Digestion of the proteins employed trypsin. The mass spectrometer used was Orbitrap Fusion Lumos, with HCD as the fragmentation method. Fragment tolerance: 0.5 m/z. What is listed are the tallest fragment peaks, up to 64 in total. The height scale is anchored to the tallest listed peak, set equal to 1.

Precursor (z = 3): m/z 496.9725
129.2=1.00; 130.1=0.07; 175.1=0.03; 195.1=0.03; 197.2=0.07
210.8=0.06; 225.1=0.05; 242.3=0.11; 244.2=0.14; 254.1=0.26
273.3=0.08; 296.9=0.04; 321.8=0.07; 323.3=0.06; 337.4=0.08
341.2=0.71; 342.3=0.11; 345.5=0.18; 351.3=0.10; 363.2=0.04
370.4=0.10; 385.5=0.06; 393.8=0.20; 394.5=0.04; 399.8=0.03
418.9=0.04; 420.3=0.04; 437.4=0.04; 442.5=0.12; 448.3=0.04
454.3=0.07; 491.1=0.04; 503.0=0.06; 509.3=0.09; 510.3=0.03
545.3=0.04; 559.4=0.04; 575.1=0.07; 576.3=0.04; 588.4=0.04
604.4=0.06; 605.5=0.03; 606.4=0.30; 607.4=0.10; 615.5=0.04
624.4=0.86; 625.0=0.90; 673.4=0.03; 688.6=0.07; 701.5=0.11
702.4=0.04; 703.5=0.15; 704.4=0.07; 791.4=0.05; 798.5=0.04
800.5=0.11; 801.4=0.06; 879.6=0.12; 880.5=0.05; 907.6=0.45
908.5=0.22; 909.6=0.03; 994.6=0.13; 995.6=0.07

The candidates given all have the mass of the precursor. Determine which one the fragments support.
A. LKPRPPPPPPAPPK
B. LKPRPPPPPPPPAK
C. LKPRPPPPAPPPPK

Answer: A (LKPRPPPPPPAPPK). Matched b and y ions by option: 17 for A, 14 for B and 15 for C.

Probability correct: 99%
Peaks accounted for:
129.2  y1-H2O
624.4  y12(2+)
341.2  y3
606.4  y6
393.8  b7(2+)
345.5  b6(2+)
703.5  y7
244.2  y2
994.6  y10
442.5  b8(2+)
800.5  y8
242.3  b2
607.4  y6 iso1
509.3  y5
995.6  y10 iso1
704.4  y7 iso1
688.6  y13(2+)
575.1  b11(2+)
801.4  y8 iso1
323.3  y3-H2O
225.1  b2-NH3
588.4  y6-H2O
510.3  y5 iso1